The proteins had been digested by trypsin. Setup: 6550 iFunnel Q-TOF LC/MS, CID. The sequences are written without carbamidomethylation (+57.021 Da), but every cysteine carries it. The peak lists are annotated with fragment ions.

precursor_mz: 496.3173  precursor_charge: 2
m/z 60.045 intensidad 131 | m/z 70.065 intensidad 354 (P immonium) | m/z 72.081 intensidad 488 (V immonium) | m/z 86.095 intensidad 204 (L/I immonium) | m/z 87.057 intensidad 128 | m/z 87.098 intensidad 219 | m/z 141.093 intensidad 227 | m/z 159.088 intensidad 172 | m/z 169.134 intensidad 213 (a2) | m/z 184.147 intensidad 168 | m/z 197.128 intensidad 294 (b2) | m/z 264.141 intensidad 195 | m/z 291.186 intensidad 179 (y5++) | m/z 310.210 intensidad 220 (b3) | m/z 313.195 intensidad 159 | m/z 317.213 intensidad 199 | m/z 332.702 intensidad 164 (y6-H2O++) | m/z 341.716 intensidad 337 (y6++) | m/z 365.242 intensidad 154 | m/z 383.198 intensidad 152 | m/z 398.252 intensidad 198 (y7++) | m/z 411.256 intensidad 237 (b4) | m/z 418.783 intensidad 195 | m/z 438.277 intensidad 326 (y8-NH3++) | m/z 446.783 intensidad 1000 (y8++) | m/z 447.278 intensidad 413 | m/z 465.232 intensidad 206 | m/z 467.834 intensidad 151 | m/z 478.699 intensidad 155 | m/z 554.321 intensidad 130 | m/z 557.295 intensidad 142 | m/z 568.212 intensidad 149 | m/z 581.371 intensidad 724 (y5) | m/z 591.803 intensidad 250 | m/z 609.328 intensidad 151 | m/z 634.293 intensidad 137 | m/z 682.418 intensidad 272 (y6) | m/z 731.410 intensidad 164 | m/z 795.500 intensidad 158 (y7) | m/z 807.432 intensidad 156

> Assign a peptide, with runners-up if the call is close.
VPITPLVPR (90%)